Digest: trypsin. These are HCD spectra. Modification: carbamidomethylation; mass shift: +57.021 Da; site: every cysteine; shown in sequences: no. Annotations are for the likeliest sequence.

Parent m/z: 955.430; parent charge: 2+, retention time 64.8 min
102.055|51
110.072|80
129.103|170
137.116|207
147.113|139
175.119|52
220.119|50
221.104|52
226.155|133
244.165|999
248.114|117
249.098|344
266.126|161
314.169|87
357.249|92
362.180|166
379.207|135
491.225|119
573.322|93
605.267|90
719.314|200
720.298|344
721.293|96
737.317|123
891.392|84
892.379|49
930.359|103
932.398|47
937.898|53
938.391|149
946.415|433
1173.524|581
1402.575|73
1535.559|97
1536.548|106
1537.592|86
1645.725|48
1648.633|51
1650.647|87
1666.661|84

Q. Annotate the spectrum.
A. y1 +K (147.113), y2 +P (244.165), y3 +I (357.249), y5 +TD (573.322), y11 (1173.524), y13 +ND (1402.575), b2 +QH (266.126), b3 +L (379.207), b6 +END (737.317), b8 +PG (891.392), b15 (1666.661), y1-H2O (129.103), y2-H2O (226.155), b2-H2O (248.114), b2-NH3 (249.098), b3-NH3 (362.180), b4-NH3 (491.225), b5-NH3 (605.267), b6-H2O (719.314), b6-NH3 (720.298), b14-NH3 (1536.548), p-H2O++ (946.415), immonium E (102.055), immonium H (110.072)

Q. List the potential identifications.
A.
1. QHLENDPGSN(deam)EDTDIPK: 0.99